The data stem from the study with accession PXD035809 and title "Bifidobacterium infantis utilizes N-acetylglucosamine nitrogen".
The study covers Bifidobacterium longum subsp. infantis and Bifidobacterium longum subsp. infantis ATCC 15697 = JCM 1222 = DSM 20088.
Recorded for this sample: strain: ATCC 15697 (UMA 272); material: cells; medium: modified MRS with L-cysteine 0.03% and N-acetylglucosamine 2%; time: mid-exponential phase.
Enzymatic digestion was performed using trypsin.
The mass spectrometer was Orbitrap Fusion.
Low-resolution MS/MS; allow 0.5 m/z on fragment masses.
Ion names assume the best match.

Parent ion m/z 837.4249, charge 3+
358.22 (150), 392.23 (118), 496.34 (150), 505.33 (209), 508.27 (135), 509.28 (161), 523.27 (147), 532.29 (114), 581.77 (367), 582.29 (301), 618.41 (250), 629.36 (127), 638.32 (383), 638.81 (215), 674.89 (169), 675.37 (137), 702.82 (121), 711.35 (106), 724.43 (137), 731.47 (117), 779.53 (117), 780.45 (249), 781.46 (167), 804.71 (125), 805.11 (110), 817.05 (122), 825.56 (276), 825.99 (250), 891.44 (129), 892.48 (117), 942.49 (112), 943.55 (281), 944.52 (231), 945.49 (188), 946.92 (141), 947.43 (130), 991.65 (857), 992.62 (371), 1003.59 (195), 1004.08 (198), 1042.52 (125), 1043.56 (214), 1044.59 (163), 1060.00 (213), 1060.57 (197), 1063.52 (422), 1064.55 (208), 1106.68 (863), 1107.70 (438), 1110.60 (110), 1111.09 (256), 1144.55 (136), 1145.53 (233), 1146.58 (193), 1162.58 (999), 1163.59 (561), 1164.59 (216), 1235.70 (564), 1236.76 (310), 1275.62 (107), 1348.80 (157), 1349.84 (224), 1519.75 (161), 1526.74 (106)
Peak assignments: 392.23 [y4], 505.33 [y5 +L], 618.41 [y6 +L], 731.47 [y7 +I], 991.65 [y9 +PY], 496.34 [y9^2], 1106.68 [y10 +D], 1235.70 [y11 +E], 1348.80 [y12 +L], 674.89 [y12^2], 724.43 [y13^2 +V], 891.44 [b8], 1063.52 [b10 +TA], 1162.58 [b11 +V], 581.77 [b11^2], 1275.62 [b12 +L], 638.32 [b12^2], 702.82 [b13^2 +E], 1519.75 [b14 +D], 946.92 [b17^2 +PYI], 1003.59 [b18^2 +L], 1060.00 [b19^2 +L], 1110.60 [b20^2 +T], 1144.55 [b11-H2O], 629.36 [b12-H2O^2], 992.62 [y9 M+1], 1064.55 [b10 M+1], 1107.70 [y10 M+1], 1163.59 [b11 M+1], 1236.76 [y11 M+1]
Proposed sequence: FVTNADDQTAVLEDPYILLTSGK, probability 99%
PTMs: none
Elemental formula: C112H176N26O39
Calculated mass: 2509.2588 Da
Error: -2.4 ppm
Species: Bifidobacterium longum
Cleavage: one end was not made by the enzyme